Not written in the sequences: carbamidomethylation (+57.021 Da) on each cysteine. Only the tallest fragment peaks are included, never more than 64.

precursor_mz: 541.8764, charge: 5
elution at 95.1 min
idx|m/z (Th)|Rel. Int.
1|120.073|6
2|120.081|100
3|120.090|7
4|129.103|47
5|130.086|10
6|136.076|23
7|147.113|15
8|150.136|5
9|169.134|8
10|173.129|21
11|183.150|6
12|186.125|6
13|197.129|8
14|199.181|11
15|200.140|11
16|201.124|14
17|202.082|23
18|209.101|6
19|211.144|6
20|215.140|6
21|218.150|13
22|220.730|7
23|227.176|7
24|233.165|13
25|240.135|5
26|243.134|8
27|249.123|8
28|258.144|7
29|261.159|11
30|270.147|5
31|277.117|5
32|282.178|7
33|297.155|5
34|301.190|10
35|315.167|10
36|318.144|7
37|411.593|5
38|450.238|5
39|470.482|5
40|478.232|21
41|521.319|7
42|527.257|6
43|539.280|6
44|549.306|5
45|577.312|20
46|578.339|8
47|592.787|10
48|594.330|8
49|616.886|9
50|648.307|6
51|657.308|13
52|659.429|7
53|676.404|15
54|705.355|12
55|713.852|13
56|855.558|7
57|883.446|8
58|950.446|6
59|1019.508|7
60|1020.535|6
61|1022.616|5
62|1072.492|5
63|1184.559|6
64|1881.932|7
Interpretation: KEGYVQISNIFLETAENEREHAK
How sure: very strong
Modifications: none; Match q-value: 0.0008; Order not fixed by the main ion series: K1-E2, V5-Q6, I7-N9, I10-F11, T14-E16, N17-H21
Fragment assignments:
147.113	y1
218.150	y2
883.446	y7
1184.559	y10
592.787	y10^2+
657.308	y11^2+
713.852	y12^2+
258.144	b2
315.167	b3
478.232	b4
705.355	b6
1019.508	b9
129.103	y1-18
130.086	y1-17
200.140	y2-18
201.124	y2-17
648.307	y11-18^2+
240.135	b2-18
297.155	b3-18
450.238	a4
202.082	int. SN
215.140	int. LE-28
233.165	int. IF-28
243.134	int. LE
261.159	int. IF
120.081	imm. F
136.076	imm. Y

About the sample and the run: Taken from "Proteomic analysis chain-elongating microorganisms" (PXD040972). Recorded for this sample: organism: Clostridium kluyveri-dominated enrichment culture; material: cell pellet; medium: mineral medium. The proteins had been digested by trypsin. Instrument used: Q Exactive. Fragmentation used: HCD.